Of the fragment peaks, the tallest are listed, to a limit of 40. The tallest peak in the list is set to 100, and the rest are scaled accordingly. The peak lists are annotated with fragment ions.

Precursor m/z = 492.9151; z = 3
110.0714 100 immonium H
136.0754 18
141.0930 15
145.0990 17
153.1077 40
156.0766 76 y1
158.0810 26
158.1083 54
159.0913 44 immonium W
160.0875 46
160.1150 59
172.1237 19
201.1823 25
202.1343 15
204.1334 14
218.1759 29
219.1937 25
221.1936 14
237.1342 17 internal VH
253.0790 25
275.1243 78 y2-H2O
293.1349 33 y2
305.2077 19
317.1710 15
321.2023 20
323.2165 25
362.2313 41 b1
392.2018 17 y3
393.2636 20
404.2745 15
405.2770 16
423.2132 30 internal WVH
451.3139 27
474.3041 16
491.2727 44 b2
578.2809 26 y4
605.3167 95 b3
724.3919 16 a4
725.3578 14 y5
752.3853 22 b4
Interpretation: (itraq8)-GENFFWVHH, probability 99%
Mods: an iTRAQ 8-plex tag on the N-terminus
Monoisotopic mass: 1475.7253 Da
Mass error: -1.2 ppm
Specificity: one end was not made by the enzyme

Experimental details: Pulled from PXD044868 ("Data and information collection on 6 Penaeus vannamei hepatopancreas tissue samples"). Taxonomy: Penaeus vannamei. The sample: material: hepatopancreas; treatment: white spot syndrome virus infection; time: 12 h post infection. The digestion used trypsin. The mass spectrometer used for acquisition was Q Exactive HF.